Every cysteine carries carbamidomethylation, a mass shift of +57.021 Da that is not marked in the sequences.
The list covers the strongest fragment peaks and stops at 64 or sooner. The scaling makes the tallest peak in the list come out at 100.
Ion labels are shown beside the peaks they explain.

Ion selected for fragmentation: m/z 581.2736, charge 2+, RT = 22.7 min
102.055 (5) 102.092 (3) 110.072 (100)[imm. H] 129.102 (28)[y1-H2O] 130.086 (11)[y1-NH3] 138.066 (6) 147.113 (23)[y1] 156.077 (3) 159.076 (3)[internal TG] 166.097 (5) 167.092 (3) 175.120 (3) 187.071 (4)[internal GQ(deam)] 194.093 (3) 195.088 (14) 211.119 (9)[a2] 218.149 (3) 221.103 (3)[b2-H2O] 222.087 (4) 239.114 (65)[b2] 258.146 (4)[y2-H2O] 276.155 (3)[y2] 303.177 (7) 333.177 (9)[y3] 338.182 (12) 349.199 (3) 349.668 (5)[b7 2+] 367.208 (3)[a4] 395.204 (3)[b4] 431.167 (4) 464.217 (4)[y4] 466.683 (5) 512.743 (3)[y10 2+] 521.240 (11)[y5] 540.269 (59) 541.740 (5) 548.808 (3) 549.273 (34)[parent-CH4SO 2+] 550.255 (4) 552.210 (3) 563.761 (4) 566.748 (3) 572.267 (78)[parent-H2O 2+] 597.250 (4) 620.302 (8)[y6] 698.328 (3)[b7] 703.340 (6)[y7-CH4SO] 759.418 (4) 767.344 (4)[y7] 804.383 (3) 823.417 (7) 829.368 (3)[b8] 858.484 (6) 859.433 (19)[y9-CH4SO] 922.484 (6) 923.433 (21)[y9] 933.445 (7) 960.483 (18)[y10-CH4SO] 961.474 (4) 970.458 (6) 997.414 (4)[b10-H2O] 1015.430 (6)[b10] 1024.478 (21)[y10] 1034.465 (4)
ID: HTGVM(ox)VGMGQ(deam)K
Est. probability: 99%
Close rivals: none close
Mods: oxidation on M5 and deamidation on Q10
Chemical formula: C47H80N14O16S2
Explained intensity: 71%
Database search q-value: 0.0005
Measured neutral mass: 1160.533 Da
Order not fixed by the main ion series: G3-V4

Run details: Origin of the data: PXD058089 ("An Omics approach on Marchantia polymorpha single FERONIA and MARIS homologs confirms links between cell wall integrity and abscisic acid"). The biological material was derived from Marchantia polymorpha. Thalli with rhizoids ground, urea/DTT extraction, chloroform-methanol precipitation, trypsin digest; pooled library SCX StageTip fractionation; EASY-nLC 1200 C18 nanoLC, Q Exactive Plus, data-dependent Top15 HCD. The sample: run type: fraction series; material: thallus with rhizoids; pooled conditions: Tak-1, Tak-2, Mpfer-1, Mpmri-1; extract: strong cation exchange fractionation; fraction: SCX fraction 8. The digest was prepared with trypsin. Spectra were recorded on Q Exactive Plus using HCD fragmentation.